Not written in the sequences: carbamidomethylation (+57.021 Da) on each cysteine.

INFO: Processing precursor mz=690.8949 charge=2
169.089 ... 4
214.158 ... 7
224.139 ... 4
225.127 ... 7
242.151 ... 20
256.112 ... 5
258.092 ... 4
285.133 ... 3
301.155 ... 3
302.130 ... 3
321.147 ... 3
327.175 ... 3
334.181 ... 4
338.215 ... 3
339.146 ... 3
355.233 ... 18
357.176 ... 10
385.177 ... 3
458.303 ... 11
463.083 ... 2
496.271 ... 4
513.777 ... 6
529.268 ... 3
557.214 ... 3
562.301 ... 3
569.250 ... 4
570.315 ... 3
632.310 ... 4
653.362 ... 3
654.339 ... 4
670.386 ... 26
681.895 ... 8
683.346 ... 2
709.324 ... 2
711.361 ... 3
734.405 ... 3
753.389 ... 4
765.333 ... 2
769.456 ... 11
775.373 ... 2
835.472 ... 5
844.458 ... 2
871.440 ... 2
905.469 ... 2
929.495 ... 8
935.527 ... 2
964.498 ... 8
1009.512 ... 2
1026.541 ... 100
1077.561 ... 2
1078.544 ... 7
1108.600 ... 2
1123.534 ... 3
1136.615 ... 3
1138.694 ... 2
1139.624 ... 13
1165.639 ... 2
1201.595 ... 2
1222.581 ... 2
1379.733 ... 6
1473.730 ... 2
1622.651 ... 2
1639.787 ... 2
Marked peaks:
y4+: 458.30
y6+ +PD: 670.39
y7+ +V: 769.46
y8+ +C: 929.50
y9+ +P: 1026.54
y9++: 513.78
y10+ +L: 1139.62
y10++: 570.32
b2+ +QL: 242.15
b3+ +L: 355.23
y6-NH3+: 653.36
y9-NH3+: 1009.51
b2-H2O+: 224.14
b2-NH3+: 225.13
b8-H2O+: 905.47
a2+: 214.16
internal-PC: 258.09
Candidates:
1. QLLPCVPDALVR: 0.99
Modified residues: only the fixed ones; Chemical formula: C61H105N17O17S; Monoisotopic mass: 1379.7595 Da; Error: +11.4 ppm; Explained intensity: 61%; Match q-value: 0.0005; Order not shown by the fragments: Q1-L2, P7-D8, A9-R12

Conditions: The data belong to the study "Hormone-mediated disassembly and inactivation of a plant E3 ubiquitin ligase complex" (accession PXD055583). The material is from Arabidopsis thaliana. The protease used was trypsin. These spectra were measured on TripleTOF 5600.